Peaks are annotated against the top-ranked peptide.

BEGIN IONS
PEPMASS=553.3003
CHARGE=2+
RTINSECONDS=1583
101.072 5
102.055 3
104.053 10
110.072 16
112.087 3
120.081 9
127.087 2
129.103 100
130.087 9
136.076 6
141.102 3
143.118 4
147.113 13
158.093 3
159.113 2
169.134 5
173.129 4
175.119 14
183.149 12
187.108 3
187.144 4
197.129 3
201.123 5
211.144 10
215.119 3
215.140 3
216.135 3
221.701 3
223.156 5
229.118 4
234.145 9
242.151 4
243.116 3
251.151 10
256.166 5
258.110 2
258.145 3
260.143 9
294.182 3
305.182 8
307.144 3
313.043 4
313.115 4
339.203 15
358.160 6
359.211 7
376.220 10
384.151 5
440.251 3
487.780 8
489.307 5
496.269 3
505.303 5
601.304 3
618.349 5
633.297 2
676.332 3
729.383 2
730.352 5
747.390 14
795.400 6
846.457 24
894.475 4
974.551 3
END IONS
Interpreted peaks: y1+ = 147.113, y2+ = 234.145, y3+ = 305.182, y4+ = 376.220, y5+ = 489.307, y6+ = 618.349, y7+ = 747.390, y8+ = 846.457, y9+ = 974.551, y9++ = 487.780, b2+ = 260.143, b3+ = 359.211, y1-H2O+ = 129.103, y1-NH3+ = 130.087, y2-H2O+ = 216.135, y7-H2O+ = 729.383, b2-NH3+ = 243.116, internal IAA = 256.166, internal VEE = 358.160, imm(E) = 102.055, imm(M) = 104.053
Peptide: MKVEEIAASK - high, 99%
Modified residues: none; Calculated mass: 1104.5849 Da; Cleavages seen: 9 of 9; Residues the ladder does not order: none

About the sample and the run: Biological source: Homo sapiens. Sample conditions: material: liver tissue; method: LC-MS/MS, Q Exactive HF. MS/MS fragmentation: HCD.